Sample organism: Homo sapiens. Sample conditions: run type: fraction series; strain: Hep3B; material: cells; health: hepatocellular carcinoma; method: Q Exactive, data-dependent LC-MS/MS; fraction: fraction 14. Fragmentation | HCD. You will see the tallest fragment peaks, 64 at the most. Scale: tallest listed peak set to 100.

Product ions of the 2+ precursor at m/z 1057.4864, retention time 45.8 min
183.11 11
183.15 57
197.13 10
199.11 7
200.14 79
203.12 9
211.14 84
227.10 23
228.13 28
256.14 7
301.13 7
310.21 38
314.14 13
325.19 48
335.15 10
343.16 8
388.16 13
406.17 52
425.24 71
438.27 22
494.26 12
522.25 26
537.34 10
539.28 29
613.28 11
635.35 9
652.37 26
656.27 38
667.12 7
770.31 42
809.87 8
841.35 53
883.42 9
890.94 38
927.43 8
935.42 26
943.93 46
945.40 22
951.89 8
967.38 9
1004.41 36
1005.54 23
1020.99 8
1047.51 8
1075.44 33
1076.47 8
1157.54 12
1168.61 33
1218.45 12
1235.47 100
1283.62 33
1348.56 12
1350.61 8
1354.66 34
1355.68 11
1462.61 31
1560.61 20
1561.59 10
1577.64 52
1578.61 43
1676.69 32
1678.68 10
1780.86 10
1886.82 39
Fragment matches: 183.15: internal-LP-CO, 200.14: a2, 211.14: internal-LP, 228.13: b2, 301.13: internal-YH, 310.21: internal-PLV, 325.19: b3, 343.16: internal-DNI, 388.16: y3-H2O, 406.17: y3, 425.24: internal-PLVD, 438.27: b4, 537.34: b5, 539.28: internal-PLVDN, 652.37: b6, 656.27: y5, 770.31: y6, 841.35: y7, 935.42: y16-NH3^2, 943.93: y16^2, 1004.41: y8, 1075.44: y9, 1218.45: y10-NH3, 1235.47: y10, 1348.56: y11, 1462.61: y12, 1560.61: y13-NH3, 1577.64: y13, 1676.69: y14, 1886.82: y16
Proposed sequence: NLPLVDNIC(+57.02)AYANSYHSY
Certainty: near certain, 99%
Error: +0.4 ppm
Bond coverage: 13 of 17
Measured neutral mass: 2112.958 Da
Order taken from the database: N1-L2, S14-Y15, H16-Y18